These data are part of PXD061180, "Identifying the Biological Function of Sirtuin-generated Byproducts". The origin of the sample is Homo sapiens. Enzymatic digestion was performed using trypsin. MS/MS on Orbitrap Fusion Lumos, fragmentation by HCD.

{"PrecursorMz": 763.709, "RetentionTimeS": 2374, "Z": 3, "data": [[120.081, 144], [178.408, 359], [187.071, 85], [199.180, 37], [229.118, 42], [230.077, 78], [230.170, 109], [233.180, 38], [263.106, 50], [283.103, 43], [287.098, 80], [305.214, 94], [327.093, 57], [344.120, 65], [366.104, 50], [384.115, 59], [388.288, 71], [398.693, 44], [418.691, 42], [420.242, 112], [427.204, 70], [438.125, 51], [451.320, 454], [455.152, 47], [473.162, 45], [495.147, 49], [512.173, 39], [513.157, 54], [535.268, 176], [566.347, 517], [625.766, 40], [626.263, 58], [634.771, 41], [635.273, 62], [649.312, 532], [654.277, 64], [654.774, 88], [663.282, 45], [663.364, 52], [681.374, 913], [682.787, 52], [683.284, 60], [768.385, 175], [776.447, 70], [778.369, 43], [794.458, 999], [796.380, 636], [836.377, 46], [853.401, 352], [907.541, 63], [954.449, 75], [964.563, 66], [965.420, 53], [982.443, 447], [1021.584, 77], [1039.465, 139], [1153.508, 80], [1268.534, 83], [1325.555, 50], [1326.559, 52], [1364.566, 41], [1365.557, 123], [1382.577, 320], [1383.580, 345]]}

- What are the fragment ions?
  * 120.081 = imm(F)
* 187.071 = internal GE
* 229.118 = internal LD
* 230.077 = internal DN
* 287.098 = internal GND
* 305.214 = tag ion
* 344.120 = internal GNDG
* 420.242 = b1
* 451.320 = y1
* 535.268 = b2
* 566.347 = y2
* 649.312 = b3
* 663.364 = y3-H2O
* 681.374 = y3
* 768.385 = a4
* 776.447 = y4-H2O
* 778.369 = b4-H2O
* 794.458 = y4
* 796.380 = b4
* 836.377 = b5-NH3
* 853.401 = b5
* 907.541 = y5
* 954.449 = a6
* 964.563 = y6
* 965.420 = b6-NH3
* 982.443 = b6
* 1021.584 = y7
* 1039.465 = b7
* 1153.508 = b8
* 1268.534 = b9
* 1325.555 = b10
* 1326.559 = b10+i
* 1364.566 = b11-H2O
* 1365.557 = b11-NH3
* 1382.577 = b11
* 1383.580 = b11+i

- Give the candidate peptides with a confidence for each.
  [TMTpro]-DDNFGEGNDGGILDDK[TMTpro], probability 0.99

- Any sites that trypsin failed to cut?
  No, none.

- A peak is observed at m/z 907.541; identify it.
  Peak at m/z 907.541, assigned y5: the last 5 residues (ILDDK), charge 1+.

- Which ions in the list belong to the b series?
  b1, b2, b3, b4, b5, b6, b7, b8, b9, b10 and b11.

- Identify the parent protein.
  Double-strand-break repair protein rad21 homolog (RAD21, O60216), residues 217 to 232.